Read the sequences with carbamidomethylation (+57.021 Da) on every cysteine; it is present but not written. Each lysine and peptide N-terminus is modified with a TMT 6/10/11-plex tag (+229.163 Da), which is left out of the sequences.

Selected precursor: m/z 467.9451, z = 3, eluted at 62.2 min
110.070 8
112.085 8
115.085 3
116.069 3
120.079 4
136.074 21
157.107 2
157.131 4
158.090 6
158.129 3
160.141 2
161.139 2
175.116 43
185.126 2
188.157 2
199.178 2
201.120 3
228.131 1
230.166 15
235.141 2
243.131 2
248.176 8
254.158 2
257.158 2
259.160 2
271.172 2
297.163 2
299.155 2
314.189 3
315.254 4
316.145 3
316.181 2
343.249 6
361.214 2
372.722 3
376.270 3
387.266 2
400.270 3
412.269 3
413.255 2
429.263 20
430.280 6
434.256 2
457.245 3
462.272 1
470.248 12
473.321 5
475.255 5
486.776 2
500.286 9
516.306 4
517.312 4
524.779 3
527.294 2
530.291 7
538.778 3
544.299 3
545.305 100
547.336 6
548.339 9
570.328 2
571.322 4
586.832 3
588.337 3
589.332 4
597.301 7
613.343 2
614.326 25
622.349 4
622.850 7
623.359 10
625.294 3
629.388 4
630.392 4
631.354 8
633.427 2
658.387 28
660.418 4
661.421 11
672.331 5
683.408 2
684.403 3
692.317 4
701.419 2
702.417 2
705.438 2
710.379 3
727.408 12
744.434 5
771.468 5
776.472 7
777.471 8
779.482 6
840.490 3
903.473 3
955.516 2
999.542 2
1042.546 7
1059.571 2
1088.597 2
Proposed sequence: ISDILNSVRR
P(correct): 0.99
Modifications: only the fixed ones | Formula: C57[13C]4H109N18[15N]O18 | Monoisotopic mass: 1400.8303 Da | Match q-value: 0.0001 | Protein's organism: Mus musculus | Measured neutral mass: 1400.813 Da
Assigned peaks: imm(R-17) (112.085), y1-18 (157.107), y1-17 (158.090), y1 (175.116), LN internal (228.131), intact tag (230.166), y4^2+ (259.160), y2-17 (314.189), a1 (315.254), SDI internal (316.145), y5^2+ (316.181), b1 (343.249), y6^2+ (372.722), b2-18 (412.269), y3-17 (413.255), y7^2+ (429.263), b2 (430.280), NSVR internal (457.245), precursor-17^3+ (462.272), y8^2+ (486.776), y4-17 (500.286), y4 (517.312), b3-18 (527.294), y9^2+ (530.291), b3 (545.305), y5-18 (613.343), y5-17 (614.326), a4 (630.392), y5 (631.354), b4 (658.387), y6-17 (727.408), y6 (744.434), b5 (771.468), y7-17 (840.490), b7-17 (955.516), y9-17 (1042.546), y9 (1059.571)

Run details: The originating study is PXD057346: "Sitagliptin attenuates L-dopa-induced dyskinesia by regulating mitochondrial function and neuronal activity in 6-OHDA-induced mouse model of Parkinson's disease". This sample is of Mus musculus origin. Conditions of this sample: run type: fraction series; material: striatum; mixed conditions: vehicle + L-dopa and sitagliptin + L-dopa; fraction: fraction 01. Digest: trypsin. The spectra come from Orbitrap Exploris 240, and fragmentation was by HCD.